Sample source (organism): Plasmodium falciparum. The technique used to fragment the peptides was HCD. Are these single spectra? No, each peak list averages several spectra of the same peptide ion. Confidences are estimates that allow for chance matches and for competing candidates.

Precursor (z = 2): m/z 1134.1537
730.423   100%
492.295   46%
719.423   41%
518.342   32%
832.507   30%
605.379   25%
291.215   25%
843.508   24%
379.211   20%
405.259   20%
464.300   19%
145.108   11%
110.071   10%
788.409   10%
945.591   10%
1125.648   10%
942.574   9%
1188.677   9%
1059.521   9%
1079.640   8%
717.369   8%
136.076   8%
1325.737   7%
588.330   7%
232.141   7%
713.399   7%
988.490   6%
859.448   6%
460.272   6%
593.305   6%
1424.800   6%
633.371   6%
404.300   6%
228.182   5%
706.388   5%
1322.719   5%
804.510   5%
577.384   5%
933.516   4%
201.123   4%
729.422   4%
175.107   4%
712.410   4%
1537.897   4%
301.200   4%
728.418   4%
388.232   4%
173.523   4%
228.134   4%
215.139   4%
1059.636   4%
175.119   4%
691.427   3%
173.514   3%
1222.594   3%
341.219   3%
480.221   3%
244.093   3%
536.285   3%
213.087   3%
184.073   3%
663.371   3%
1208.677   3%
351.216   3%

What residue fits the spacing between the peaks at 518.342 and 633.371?
The gap equals 115.029 and corresponds to aspartate (D), which has a residue mass of 115.027.

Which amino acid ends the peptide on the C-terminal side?
K, that is, lysine.

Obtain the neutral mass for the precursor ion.
2266.293 Da, from (m/z − 1.00728) × 2.

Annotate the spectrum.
{"110.071": "imm. H", "145.108": "intact tag", "213.087": "int. PD", "228.134": "int. LN", "232.141": "b1", "244.093": "int. NE", "291.215": "y1", "341.219": "int. LLN", "351.216": "a2", "379.211": "b2", "388.232": "y2-NH3", "405.259": "y2", "464.300": "a3", "480.221": "int. NEHV", "492.295": "b3", "518.342": "y3", "577.384": "a4", "605.379": "b4", "633.371": "y4", "663.371": "b10 2+", "691.427": "a5", "712.410": "y5-H2O", "713.399": "y5-NH3", "719.423": "b5", "730.423": "y5", "804.510": "a6", "832.507": "b6", "843.508": "y6", "942.574": "y7", "945.591": "b7", "1059.636": "b8", "1079.640": "y8", "1125.648": "p-NH3 2+", "1188.677": "b9", "1208.677": "y9", "1322.719": "y10", "1325.737": "b10", "1424.800": "b11", "1537.897": "b12"}

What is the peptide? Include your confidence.
[iTRAQ4plex]-SFLLNLLNEHVIPDINK[iTRAQ4plex] (confidence 99%)